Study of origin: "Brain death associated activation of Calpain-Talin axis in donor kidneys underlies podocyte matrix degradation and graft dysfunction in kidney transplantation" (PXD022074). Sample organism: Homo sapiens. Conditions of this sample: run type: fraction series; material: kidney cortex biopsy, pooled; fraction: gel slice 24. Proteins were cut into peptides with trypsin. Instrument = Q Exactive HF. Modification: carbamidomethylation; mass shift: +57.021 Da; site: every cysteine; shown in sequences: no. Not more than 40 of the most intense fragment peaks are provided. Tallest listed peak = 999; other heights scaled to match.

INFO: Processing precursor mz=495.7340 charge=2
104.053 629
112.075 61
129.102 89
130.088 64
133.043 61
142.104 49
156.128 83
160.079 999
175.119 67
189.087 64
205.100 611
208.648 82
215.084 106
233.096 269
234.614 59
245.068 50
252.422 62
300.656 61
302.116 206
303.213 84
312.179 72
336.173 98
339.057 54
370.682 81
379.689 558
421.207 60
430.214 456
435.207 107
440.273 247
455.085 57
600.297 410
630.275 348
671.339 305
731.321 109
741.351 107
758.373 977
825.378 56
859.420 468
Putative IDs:
1. MTSACHRK: confident
Precursor error: -0.1 ppm | Bonds covered: 6 of 7 | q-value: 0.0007 | Source protein: Mitochondrial import inner membrane translocase subunit Tim10 (TIMM10, P62072) | Protein positions: 25-32 | Protein's organism: Homo sapiens | Order not shown by the fragments: R7-K8
Fragment assignments: 303.213 (y2 +RK), 440.273 (y3 +H), 600.297 (y4 +C), 300.656 (y4^2+), 671.339 (y5 +A), 336.173 (y5^2+), 758.373 (y6 +S), 379.689 (y6^2+), 859.420 (y7 +T), 430.214 (y7^2+), 233.096 (b2 +MT), 129.102 (y1-H2O), 130.088 (y1-NH3), 741.351 (y6-NH3), 370.682 (y6-H2O^2+), 421.207 (y7-H2O^2+), 215.084 (b2-H2O), 302.116 (b3-H2O), 205.100 (a2), 189.087 (int. TS), 104.053 (imm M), 133.043 (imm C(cam))